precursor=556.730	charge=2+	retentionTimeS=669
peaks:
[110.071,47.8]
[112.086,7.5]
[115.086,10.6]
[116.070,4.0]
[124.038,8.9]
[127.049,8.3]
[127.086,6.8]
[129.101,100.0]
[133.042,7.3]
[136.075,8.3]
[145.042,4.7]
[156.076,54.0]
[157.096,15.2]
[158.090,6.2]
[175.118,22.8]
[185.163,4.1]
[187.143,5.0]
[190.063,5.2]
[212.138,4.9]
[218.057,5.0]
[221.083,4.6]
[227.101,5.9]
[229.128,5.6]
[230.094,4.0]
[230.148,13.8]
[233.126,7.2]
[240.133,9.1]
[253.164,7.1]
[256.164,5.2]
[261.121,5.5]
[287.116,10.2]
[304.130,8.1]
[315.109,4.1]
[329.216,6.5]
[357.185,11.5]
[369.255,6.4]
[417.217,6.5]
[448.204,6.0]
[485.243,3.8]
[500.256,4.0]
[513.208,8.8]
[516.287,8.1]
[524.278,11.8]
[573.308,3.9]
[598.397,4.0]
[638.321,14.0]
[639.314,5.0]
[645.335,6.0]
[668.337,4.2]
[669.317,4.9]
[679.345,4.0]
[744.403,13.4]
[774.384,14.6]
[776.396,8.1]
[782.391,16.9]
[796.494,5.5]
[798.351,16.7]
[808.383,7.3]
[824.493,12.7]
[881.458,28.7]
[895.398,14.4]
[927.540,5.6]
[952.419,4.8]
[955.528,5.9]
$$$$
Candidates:
- C[Carbamidomethyl]GPC[Carbamidomethyl]NSYVR (confidence 99%)
Chemical formula: C44H69N15O15S2 | Intensity explained: 21% | Bonds covered: 6 of 8 | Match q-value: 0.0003 | Precursor neutral mass: 1111.445 Da | Residues whose order the peaks leave open: S6-V8
Interpreted peaks: y(1) 175.118, y(4) 524.278, y(5) 638.321, y(6) 798.351, y(7) 895.398, y(7)++ 448.204, y(8) 952.419, b(2) 218.057, b(3) 315.109, y(1)-NH3 158.090, a(1) 133.042, a(2) 190.063, a(3) 287.116, immonium R-NH3 112.086, immonium Y 136.075

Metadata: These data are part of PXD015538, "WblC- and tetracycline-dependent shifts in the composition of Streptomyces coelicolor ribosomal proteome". Taxonomy: Streptomyces coelicolor A3(2). YEME cultures treated with 0.25 µg/ml tetracycline for 2 h; 70S ribosomes purified by sucrose gradient, urea denatured, reduced, alkylated, trypsin digested, C18 cleaned; nanoLC C18 100 min gradient, Q Exactive HCD, label-free quantification in MaxQuant. Recorded for this sample: strain: A3(2); material: 70S ribosome fraction; genotype: wild type; treatment: untreated. The protease used was trypsin. Instrument and fragmentation method: Q Exactive, HCD.